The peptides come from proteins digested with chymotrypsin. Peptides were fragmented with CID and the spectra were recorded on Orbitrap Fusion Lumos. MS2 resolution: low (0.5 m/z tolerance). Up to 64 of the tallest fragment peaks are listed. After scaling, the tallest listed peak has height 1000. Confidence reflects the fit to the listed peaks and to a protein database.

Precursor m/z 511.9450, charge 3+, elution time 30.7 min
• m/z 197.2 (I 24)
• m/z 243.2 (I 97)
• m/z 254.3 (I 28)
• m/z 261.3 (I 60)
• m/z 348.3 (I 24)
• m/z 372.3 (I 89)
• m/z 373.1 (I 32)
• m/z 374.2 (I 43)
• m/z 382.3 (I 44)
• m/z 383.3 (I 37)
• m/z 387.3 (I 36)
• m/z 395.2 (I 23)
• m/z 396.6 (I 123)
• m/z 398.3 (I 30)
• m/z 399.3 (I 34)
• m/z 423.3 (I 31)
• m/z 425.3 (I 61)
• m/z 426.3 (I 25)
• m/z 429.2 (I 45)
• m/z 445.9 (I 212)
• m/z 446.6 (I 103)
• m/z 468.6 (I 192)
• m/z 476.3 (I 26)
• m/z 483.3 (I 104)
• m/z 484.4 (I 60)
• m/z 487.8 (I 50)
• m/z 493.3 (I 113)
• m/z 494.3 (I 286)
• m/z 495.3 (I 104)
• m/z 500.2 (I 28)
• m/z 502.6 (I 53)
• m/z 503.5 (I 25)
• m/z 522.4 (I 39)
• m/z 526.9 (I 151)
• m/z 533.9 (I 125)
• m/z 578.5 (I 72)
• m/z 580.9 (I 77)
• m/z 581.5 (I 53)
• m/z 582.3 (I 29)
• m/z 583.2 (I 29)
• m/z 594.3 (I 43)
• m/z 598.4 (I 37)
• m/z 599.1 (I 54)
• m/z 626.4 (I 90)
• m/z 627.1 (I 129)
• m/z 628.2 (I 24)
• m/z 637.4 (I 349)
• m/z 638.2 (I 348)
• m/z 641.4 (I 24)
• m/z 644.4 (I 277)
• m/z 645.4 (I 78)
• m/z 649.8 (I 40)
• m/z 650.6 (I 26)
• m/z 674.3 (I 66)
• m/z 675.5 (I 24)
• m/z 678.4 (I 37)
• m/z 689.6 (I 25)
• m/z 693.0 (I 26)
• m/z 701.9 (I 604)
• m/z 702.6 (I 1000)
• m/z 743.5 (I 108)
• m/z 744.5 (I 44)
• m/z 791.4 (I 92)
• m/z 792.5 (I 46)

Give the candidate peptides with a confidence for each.
KFEGDTLVNRIEL (almost certain)

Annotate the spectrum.
243.2 -> y2-H2O, 261.3 -> y2, 372.3 -> y6++, 374.2 -> y3, 396.6 -> b7++, 445.9 -> b8++, 468.6 -> b12+++, 626.4 -> y5-H2O, 637.4 -> b11++, 644.4 -> y5, 645.4 -> y5 iso1, 678.4 -> b6, 701.9 -> b12++, 743.5 -> y6, 744.5 -> y6 iso1, 791.4 -> b7, 792.5 -> b7 iso1

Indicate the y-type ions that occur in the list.
y2, y3, y5 and y6.